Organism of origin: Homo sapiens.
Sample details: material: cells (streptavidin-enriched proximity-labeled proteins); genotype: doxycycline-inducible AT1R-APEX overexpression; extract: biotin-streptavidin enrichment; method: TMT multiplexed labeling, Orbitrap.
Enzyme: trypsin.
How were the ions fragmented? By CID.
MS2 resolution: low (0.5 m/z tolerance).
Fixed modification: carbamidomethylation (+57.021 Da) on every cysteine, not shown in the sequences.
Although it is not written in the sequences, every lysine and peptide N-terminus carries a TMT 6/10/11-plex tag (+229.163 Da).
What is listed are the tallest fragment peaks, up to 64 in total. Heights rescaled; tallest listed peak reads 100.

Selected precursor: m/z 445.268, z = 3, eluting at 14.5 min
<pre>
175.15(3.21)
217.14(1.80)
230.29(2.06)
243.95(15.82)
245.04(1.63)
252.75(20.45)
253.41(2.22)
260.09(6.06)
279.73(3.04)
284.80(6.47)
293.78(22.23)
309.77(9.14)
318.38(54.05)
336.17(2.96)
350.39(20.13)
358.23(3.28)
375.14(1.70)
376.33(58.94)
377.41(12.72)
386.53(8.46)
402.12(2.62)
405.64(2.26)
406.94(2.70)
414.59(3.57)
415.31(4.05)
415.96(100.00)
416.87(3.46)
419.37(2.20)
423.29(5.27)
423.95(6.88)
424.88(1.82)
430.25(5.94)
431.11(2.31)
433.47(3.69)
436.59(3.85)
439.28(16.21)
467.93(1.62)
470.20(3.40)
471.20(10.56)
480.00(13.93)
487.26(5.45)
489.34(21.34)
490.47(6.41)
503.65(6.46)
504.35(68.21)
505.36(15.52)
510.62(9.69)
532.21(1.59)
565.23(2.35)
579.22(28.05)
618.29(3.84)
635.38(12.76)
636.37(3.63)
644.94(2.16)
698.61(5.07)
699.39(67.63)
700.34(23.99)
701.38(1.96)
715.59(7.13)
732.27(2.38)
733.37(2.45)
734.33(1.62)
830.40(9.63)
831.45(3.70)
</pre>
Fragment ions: 376.33 -> y1 +K, 504.35 -> y2 +Q, 252.75 -> y2++, 635.38 -> y3 +M, 318.38 -> y3++, 423.29 -> y5++ +PL, 489.34 -> b3 +GTT, 293.78 -> b4++ +P, 699.39 -> b5 +L, 350.39 -> b5++, 830.40 -> b6 +M, 415.96 -> b6++, 480.00 -> b7++ +Q, 358.23 -> y1-H2O, 439.28 -> prec-H2O+++, 377.41 -> y1 13C, 490.47 -> b3 13C, 505.36 -> y2 13C, 636.37 -> y3 13C, 700.34 -> b5 13C, 831.45 -> b6 13C
Call: GTTPLMQK
Confidence: very strong, 99%
Molecular formula: C53[13C]8H106N12[15N]2O16S; Calculated mass: 1332.7841 Da; Species: Homo sapiens; Measured neutral mass: 1332.782 Da; Residues whose order the peaks leave open: G1-T3